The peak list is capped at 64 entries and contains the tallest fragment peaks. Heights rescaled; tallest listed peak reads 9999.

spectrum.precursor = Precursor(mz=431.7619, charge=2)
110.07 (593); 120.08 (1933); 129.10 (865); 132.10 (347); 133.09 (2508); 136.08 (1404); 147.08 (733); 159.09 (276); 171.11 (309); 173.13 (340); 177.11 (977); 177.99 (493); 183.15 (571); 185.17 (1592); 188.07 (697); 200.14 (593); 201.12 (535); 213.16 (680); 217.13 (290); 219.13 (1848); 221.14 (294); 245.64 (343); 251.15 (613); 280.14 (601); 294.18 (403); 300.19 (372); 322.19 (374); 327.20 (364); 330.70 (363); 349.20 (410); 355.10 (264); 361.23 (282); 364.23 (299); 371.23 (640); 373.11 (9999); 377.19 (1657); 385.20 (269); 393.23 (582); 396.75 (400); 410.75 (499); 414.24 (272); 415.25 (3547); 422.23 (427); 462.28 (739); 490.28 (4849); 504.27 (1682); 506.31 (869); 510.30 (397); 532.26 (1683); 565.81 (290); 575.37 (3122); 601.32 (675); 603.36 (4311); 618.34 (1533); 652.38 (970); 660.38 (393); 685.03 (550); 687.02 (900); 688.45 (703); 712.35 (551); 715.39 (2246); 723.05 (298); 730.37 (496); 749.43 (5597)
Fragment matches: y2 at 147.08, y5 at 510.30, y7 at 652.38, y8 at 749.43, b5 at 490.28, b5(2+) at 245.64, b6 at 603.36, a2 at 183.15, a5 at 462.28, a6 at 575.37, internal-AAH at 280.14, internal-AHL at 322.19, internal-HLI at 364.23, internal-PAAH at 377.19, internal-AAHL at 393.23, Imm-H at 110.07
Ranked matches:
* LPAAHLIGA (very strong, 99%)
Formula: C40H67N11O10; Calculated mass: 861.5072 Da; Mass error: +2.3 ppm; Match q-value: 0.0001; From protein: Lymphotoxin-beta (LTB, Q06643); Location: 87-95; Species: Homo sapiens; Precursor neutral mass: 861.509 Da

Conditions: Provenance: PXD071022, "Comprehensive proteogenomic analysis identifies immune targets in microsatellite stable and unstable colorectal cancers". The origin of the sample is Homo sapiens. Conditions of this sample: material: primary tumor tissue (colon); clinical group: colorectal adenocarcinoma; extract: HLA class I peptides (W6/32 immunoprecipitation). Was there a digestion step? No, the peptides were measured without protease treatment. The peptides were measured on Orbitrap Ascend.